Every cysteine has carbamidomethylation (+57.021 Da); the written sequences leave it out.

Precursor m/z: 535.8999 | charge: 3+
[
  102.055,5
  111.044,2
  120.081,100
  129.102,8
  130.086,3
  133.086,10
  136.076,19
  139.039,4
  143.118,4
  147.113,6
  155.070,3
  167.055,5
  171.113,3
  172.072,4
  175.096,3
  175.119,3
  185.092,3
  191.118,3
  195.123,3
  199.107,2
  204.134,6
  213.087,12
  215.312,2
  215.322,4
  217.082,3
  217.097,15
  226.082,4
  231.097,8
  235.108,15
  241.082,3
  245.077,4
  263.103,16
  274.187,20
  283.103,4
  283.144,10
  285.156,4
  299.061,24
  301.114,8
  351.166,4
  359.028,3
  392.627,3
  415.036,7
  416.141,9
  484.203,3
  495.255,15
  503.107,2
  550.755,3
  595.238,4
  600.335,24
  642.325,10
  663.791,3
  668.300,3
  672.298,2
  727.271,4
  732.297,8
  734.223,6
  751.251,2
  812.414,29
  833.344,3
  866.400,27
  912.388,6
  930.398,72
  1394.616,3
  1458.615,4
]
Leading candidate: FDENGLPTHDM[+15.9949]EGK
Posterior probability: 99%
Elemental formula: C67H100N18O26S
Cleavages seen: 9 of 13
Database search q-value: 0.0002
Protein: Cysteine--tRNA ligase, cytoplasmic (CARS1, P49589)
Protein positions: 701-714
Species: Homo sapiens
Order not shown by the fragments: E3-N4, G5-L6, D10-E12
Assigned peaks: 120.081 -> Imm-F | 930.398 -> y(8) | 866.400 -> y(8)-CH4SO | 263.103 -> b(2) | 235.108 -> a(2) | 416.141 -> internal-DENG | 129.102 -> y(1)-H2O | 732.297 -> y(6) | 301.114 -> internal-ENG | 204.134 -> y(2) | 147.113 -> y(1) | 912.388 -> y(8)-H2O | 102.055 -> Imm-E | 285.156 -> internal-NGL | 727.271 -> internal-PTHDM[+15.9949]E | 245.077 -> internal-DE | 1458.615 -> y(13) | 595.238 -> y(5) | 283.103 -> internal-ENG-H2O | 172.072 -> internal-NG | 143.118 -> internal-GL-CO | 171.113 -> internal-GL | 833.344 -> y(7) | 550.755 -> y(10)^2 | 217.082 -> internal-DE-CO | 663.791 -> y(12)-NH3^2 | 668.300 -> y(6)-CH4SO | 1394.616 -> y(13)-CH4SO | 130.086 -> y(1)-NH3 | 672.298 -> y(12)^2 | 199.107 -> internal-PT

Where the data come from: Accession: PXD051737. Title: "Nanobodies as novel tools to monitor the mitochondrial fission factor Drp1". Species sampled: Homo sapiens. Recorded for this sample: strain: U2OS; material: cell lysate pull-down (bound fraction); extract: nanotrap immunoprecipitation. Digestion enzyme: trypsin. Mass spectrometer: Q Exactive HF. Where isotope peaks gave a fragment's charge, it was converted to its singly charged m/z.